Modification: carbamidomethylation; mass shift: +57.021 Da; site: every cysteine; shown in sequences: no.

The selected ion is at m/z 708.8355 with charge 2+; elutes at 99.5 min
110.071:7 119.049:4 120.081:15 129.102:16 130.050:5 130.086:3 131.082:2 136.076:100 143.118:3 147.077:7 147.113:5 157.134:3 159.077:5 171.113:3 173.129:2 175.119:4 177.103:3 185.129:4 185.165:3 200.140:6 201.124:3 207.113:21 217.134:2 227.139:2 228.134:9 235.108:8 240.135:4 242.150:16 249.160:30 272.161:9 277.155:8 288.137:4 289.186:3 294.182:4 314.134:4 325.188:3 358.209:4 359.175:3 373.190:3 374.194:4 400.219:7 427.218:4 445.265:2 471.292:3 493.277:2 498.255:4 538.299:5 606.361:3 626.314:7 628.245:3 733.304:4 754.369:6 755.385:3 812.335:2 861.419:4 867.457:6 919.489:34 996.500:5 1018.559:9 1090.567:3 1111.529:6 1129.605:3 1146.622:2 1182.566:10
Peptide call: SFADELTDYVTR
Chance of being right: 95%
Chemical formula: C62H93N15O23
Mass error: -0.3 ppm
Matched intensity: 41%
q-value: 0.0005
Taxon: Bos taurus
Neutral mass: 1415.656 Da
Peptide ends: one end was not made by the enzyme
Identified fragments: immonium F 120.08 | immonium Y 136.08 | internal VT-CO 173.13 | y1 175.12 | internal VT 201.12 | a2 207.11 | b2 235.11 | b3-H2O 288.14 | y3-NH3 358.21 | y4 538.30 | y6 754.37 | y7 867.46 | y8 996.50 | y9 1111.53 | y10 1182.57

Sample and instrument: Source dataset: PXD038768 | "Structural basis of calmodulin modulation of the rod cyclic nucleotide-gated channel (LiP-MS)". Species: Bos taurus. The sample: material: rod outer segment membranes. For digestion, trypsin was used. Spectra were recorded on Orbitrap Exploris 480 using HCD fragmentation.